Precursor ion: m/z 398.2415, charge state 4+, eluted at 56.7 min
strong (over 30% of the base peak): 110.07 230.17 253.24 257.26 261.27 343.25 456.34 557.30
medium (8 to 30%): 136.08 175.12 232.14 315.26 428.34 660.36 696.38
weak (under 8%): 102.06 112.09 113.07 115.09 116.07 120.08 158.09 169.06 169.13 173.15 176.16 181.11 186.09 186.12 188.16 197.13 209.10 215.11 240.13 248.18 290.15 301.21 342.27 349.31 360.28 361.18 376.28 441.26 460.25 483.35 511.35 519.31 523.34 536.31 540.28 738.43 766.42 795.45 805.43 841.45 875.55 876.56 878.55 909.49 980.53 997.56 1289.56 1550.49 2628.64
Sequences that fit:
#1 (tmt)-LIHANVRPVEGR, 0.99
Modified residues: a TMT 6/10/11-plex tag on the N-terminus; Molecular formula: C67[13C]4H121N22[15N]O18; Monoisotopic mass: 1588.9364 Da; Error: +0.3 ppm; Cleavages seen: 8 of 11; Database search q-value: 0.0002; Observed mass: 1588.937 Da
Peak annotations:
102.06 → immonium E
110.07 → immonium H
112.09 → immonium R-NH3
158.09 → y1-NH3+
169.13 → internal PV-CO
175.12 → y1+
181.11 → internal HA-CO
186.09 → internal AN
197.13 → internal PV
209.10 → internal HA
215.11 → y2-NH3+
230.17 → cleaved tag
232.14 → y2+
315.26 → a1+
343.25 → b1+
361.18 → y3+
428.34 → a2+
441.26 → internal ANVR
456.34 → b2+
460.25 → y4+
540.28 → y5-NH3+
557.30 → y5+
696.38 → y6-NH3+
795.45 → y7-NH3+
909.49 → y8-NH3+
980.53 → y9-NH3+
997.56 → y9+

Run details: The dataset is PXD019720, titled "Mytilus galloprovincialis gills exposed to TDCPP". Sampled organism(s): Mytilus galloprovincialis. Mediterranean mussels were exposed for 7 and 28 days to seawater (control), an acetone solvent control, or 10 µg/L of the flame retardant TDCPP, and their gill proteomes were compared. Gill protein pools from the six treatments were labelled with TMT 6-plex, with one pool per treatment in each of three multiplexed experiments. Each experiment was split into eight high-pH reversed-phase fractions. The sample: run type: fraction series; material: gills; mixed conditions: control, solvent control (acetone) and TDCPP 10 µg/L at 7 and 28 days; extract: high pH reversed-phase peptide fraction; fraction: fraction 7. Digest: trypsin. Recorded on LTQ Orbitrap Elite.